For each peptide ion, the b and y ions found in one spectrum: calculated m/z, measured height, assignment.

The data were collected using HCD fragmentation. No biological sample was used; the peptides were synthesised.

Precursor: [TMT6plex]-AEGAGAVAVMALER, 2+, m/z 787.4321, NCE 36
* 1399.745: 60 "b13"
* 1273.657: 170 "y13"
* 1270.703: 30 "b12"
* 1157.619: 100 "b11"
* 1144.614: 310 "y12"
* 1087.593: 120 "y11"
* 1086.582: 100 "b10"
* 1016.556: 160 "y10"
* 959.534: 50 "y9"
* 955.541: 260 "b9"
* 888.497: 90 "y8"
* 856.473: 510 "b8"
* 789.429: 160 "y7"
* 785.435: 350 "b7"
* 718.392: 70 "y6"
* 686.367: 490 "b6"
* 619.323: 110 "y5"
* 615.330: 210 "b5"
* 558.308: 200 "b4"
* 544.300: 40 "y11 2+"
* 488.283: 130 "y4"
* 487.271: 240 "b3"
* 430.250: 550 "b2"
* 417.246: 60 "y3"
* 304.162: 80 "y2"
* 301.207: 550 "b1"
* 175.119: 1000 "y1"

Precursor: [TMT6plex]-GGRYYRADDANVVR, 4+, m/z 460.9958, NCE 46
* 859.427: 20 "y8"
* 826.441: 40 "b5"
* 788.390: 30 "y7"
* 734.860: 70 "b11 2+"
* 673.363: 100 "y6"
* 671.331: 60 "y11 2+"
* 642.320: 100 "b9 2+"
* 589.799: 30 "y10 2+"
* 584.807: 70 "b8 2+"
* 558.336: 190 "y5"
* 527.293: 40 "b7 2+"
* 508.268: 20 "y9 2+"
* 491.775: 20 "b6 2+"
* 490.243: 110 "b11 3+"
* 487.299: 120 "y4"
* 452.228: 20 "b10 3+"
* 428.549: 340 "b9 3+"
* 413.724: 70 "b5 2+"
* 390.207: 270 "b8 3+"
* 373.256: 140 "y3"
* 344.213: 110 "b2"
* 332.192: 50 "b4 2+"
* 328.186: 100 "b6 3+"
* 287.192: 60 "b1"
* 274.187: 250 "y2"
* 250.661: 160 "b3 2+"
* 175.119: 1000 "y1"

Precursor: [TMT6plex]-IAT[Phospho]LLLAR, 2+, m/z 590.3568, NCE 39
* 1005.595: 20 "b7"
* 934.558: 40 "b6"
* 821.474: 90 "b5"
* 585.408: 430 "y5"
* 472.324: 160 "y4"
* 414.291: 250 "b2"
* 359.240: 230 "y3"
* 343.254: 490 "b1"
* 246.156: 210 "y2"
* 175.119: 1000 "y1"

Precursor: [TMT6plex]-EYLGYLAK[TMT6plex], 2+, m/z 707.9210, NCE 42
* 1056.629: 100 "y7"
* 1039.566: 60 "b7"
* 968.529: 130 "b6"
* 893.566: 130 "y6"
* 855.445: 410 "b5"
* 780.482: 320 "y5"
* 723.460: 140 "y4"
* 692.382: 530 "b4"
* 635.360: 350 "b3"
* 560.397: 310 "y3"
* 522.276: 800 "b2"
* 447.313: 470 "y2"
* 376.276: 960 "y1"
* 359.213: 1000 "b1"

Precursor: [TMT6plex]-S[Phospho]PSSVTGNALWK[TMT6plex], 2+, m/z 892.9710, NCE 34
* 1388.774: 320 "y11"
* 1291.721: 40 "y10"
* 1223.587: 40 "b10"
* 1204.689: 90 "y9"
* 1117.657: 90 "y8"
* 1110.503: 20 "b9"
* 1039.466: 30 "b8"
* 1018.588: 280 "y7"
* 917.541: 250 "y6"
* 860.519: 100 "y5"
* 746.476: 180 "y4"
* 694.890: 50 "y11 2+"
* 675.439: 280 "y3"
* 581.253: 20 "b3"
* 562.355: 790 "y2"
* 494.221: 20 "b2"
* 397.169: 930 "b1"
* 376.276: 1000 "y1"

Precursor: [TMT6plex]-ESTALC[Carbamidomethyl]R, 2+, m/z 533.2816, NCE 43
* 731.414: 220 "b5"
* 707.350: 200 "y6"
* 620.318: 140 "y5"
* 618.330: 880 "b4"
* 547.292: 470 "b3"
* 519.271: 130 "y4"
* 446.245: 160 "b2"
* 359.213: 260 "b1"
* 335.150: 70 "y2"
* 175.119: 1000 "y1"

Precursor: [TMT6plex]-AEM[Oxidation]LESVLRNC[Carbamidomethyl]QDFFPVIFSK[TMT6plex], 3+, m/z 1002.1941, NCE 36
* 1456.804: 30 "y10"
* 1328.745: 50 "y9"
* 1213.718: 440 "y8"
* 1198.103: 30 "b18 2+"
* 1158.106: 80 "y17 2+"
* 1141.561: 80 "b17 2+"
* 1118.596: 50 "b8"
* 1093.585: 160 "y16 2+"
* 1092.027: 40 "b16 2+"
* 1066.650: 200 "y7"
* 1050.069: 70 "y15 2+"
* 1043.500: 140 "b15 2+"
* 1005.512: 70 "b7"
* 1000.535: 40 "y14 2+"
* 943.993: 40 "y13 2+"
* 919.581: 1000 "y6"
* 906.444: 50 "b6"
* 896.432: 340 "b13 2+"
* 865.942: 30 "y12 2+"
* 822.529: 100 "y5"
* 819.412: 80 "b5"
* 728.906: 20 "y10 2+"
* 723.460: 420 "y4"
* 690.369: 40 "b4"
* 637.852: 30 "b9 2+"
* 610.376: 640 "y3"
* 577.285: 50 "b3"
* 533.829: 20 "y7 2+"
* 463.308: 470 "y2"
* 460.294: 60 "y6 2+"
* 430.250: 270 "b2"
* 376.276: 420 "y1"
* 301.207: 240 "b1"

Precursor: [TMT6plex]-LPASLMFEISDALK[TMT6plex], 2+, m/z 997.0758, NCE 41
* 1650.897: 50 "y13"
* 1433.755: 80 "b11"
* 1282.691: 80 "y9"
* 1151.651: 100 "y8"
* 1118.612: 140 "b8"
* 1004.583: 100 "y7"
* 989.569: 90 "b7"
* 875.540: 120 "y6"
* 842.501: 210 "b6"
* 762.456: 240 "y5"
* 711.460: 190 "b5"
* 675.424: 130 "y4"
* 598.376: 250 "b4"
* 560.397: 610 "y3"
* 511.344: 170 "b3"
* 489.360: 380 "y2"
* 440.307: 70 "b2"
* 376.276: 1000 "y1"
* 343.254: 980 "b1"

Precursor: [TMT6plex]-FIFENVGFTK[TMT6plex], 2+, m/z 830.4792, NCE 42
* 1284.683: 20 "b9"
* 1283.720: 30 "y9"
* 1183.635: 20 "b8"
* 1170.636: 60 "y8"
* 1036.567: 70 "b7"
* 1023.567: 50 "y7"
* 979.545: 70 "b6"
* 894.525: 100 "y6"
* 880.477: 280 "b5"
* 780.482: 110 "y5"
* 766.434: 260 "b4"
* 681.413: 320 "y4"
* 637.391: 220 "b3"
* 624.392: 110 "y3"
* 490.323: 470 "b2"
* 477.323: 250 "y2"
* 377.239: 1000 "b1"
* 376.276: 290 "y1"

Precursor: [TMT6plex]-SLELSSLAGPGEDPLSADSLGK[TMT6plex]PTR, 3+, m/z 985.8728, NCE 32
* 1585.875: 10 "y13"
* 1485.763: 102 "b13"
* 1470.848: 71 "y12"
* 1391.250: 10 "b24 2+"
* 1373.795: 10 "y11"
* 1370.736: 20 "b12"
* 1292.200: 10 "b22 2+"
* 1260.711: 41 "y10"
* 1199.145: 10 "y22 2+"
* 1173.679: 31 "y9"
* 1142.603: 20 "y21 2+"
* 1102.642: 31 "y8"
* 1099.087: 20 "y20 2+"
* 1087.620: 102 "b9"
* 1055.571: 10 "y19 2+"
* 1030.598: 163 "b8"
* 999.029: 51 "y18 2+"
* 987.615: 51 "y7"
* 963.510: 112 "y17 2+"
* 959.561: 102 "b7"
* 934.999: 102 "y16 2+"
* 900.583: 10 "y6"
* 846.477: 112 "b6"
* 793.441: 61 "y13 2+"
* 787.499: 41 "y5"
* 759.445: 82 "b5"
* 735.927: 1000 "y12 2+"
* 672.413: 92 "b4"
* 630.859: 41 "y10 2+"
* 587.343: 20 "y9 2+"
* 559.329: 133 "b3"
* 551.825: 20 "y8 2+"
* 494.311: 408 "y7 2+"
* 450.795: 10 "y6 2+"
* 430.286: 51 "b2"
* 394.253: 20 "y5 2+"
* 373.219: 92 "y3"
* 365.742: 10 "y4 2+"
* 317.202: 51 "b1"
* 175.119: 31 "y1"

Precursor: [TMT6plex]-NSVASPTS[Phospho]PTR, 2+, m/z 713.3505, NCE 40
* 886.483: 60 "b7"
* 688.383: 1000 "b5"
* 601.351: 770 "b4"
* 530.314: 550 "b3"
* 431.245: 570 "b2"
* 373.219: 980 "y3"
* 344.213: 480 "b1"
* 175.119: 670 "y1"

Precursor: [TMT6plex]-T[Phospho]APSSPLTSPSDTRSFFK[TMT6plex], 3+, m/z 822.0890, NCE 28
* 1450.666: 70 "b12"
* 1313.705: 40 "y9"
* 1027.541: 330 "y17 2+"
* 1014.593: 30 "y6"
* 992.023: 440 "y16 2+"
* 943.497: 30 "y15 2+"
* 899.980: 50 "y14 2+"
* 856.464: 160 "y13 2+"
* 807.938: 20 "y12 2+"
* 757.445: 50 "y4"
* 753.338: 30 "b5"
* 751.396: 40 "y11 2+"
* 700.872: 60 "y10 2+"
* 666.306: 20 "b4"
* 657.356: 70 "y9 2+"
* 565.314: 20 "y7 2+"
* 523.344: 40 "y2"
* 507.800: 1000 "y6 2+"
* 482.221: 140 "b2"
* 411.184: 330 "b1"
* 376.276: 90 "y1"

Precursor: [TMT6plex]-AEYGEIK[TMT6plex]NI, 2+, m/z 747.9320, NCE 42
* 1194.657: 100 "y8"
* 1065.614: 180 "y7"
* 902.551: 200 "y6"
* 892.461: 320 "b6"
* 845.529: 80 "y5"
* 779.377: 1000 "b5"
* 716.487: 200 "y4"
* 682.385: 190 "b8 2+"
* 650.335: 260 "b4"
* 625.363: 160 "b7 2+"
* 603.403: 480 "y3"
* 593.313: 290 "b3"
* 430.250: 770 "b2"
* 301.207: 480 "b1"